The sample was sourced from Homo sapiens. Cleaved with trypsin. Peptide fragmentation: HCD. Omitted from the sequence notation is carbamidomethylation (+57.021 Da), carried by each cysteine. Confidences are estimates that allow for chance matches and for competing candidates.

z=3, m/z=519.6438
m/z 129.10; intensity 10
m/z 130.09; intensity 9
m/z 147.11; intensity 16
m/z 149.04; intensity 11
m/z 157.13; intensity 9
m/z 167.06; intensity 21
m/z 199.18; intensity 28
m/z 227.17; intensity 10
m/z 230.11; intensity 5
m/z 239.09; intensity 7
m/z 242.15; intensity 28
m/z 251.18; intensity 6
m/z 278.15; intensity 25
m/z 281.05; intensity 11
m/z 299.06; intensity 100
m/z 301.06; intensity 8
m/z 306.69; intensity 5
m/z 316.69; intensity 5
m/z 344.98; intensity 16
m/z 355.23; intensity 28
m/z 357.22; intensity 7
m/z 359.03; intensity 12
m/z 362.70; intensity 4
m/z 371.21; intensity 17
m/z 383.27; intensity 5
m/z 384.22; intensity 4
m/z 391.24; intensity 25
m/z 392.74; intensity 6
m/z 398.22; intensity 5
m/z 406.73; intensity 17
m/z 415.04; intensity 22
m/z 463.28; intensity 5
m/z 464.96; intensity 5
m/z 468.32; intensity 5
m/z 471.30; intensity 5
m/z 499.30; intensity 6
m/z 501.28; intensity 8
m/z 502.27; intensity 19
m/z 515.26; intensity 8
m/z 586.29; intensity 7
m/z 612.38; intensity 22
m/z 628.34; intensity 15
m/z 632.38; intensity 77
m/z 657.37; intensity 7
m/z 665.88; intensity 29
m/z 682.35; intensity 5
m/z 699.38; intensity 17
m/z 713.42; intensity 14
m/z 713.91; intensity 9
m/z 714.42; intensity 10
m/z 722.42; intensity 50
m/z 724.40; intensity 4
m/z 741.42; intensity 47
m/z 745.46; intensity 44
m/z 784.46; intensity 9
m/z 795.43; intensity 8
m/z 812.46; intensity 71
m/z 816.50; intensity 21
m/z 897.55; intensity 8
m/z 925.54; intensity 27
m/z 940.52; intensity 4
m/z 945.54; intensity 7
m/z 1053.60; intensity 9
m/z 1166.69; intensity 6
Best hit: ILRTQEAIIQIMK, 99%
Calculated monoisotopic mass: 1555.9120 Da | Precursor error: -1.5 ppm | Share of listed intensity explained: 70% | Backbone bonds with an ion: 10 of 12 | From protein: Cullin-5 (CUL5, Q93034) | Location: 712-724 | Organism: Homo sapiens | Observed mass: 1555.910 Da | Order not fixed by the main ion series: T4-Q5, I9-Q10
Peak labels: [(147.11, "y1"), (278.15, "y2"), (391.24, "y3"), (632.38, "y5"), (316.69, "y5^2"), (745.46, "y6"), (816.50, "y7"), (945.54, "y8"), (665.88, "y11^2"), (722.42, "y12^2"), (227.17, "b2"), (383.27, "b3"), (612.38, "b5"), (306.69, "b5^2"), (741.42, "b6"), (371.21, "b6^2"), (812.46, "b7"), (406.73, "b7^2"), (925.54, "b8"), (463.28, "b8^2"), (1166.69, "b10"), (129.10, "y1-18"), (130.09, "y1-17"), (501.28, "y4-18"), (502.27, "y4-17"), (657.37, "y11-17^2"), (713.91, "y12-17^2"), (724.40, "b6-17"), (362.70, "b6-17^2"), (795.43, "b7-17"), (398.22, "b7-17^2"), (199.18, "a2"), (784.46, "a7"), (897.55, "a8"), (230.11, "int(TQ)"), (242.15, "int(IQ)"), (355.23, "int(IIQ)"), (468.32, "int(IIQI)"), (499.30, "int(LRTQ)"), (515.26, "int(RTQE)"), (714.42, "y12-17^2 13C")]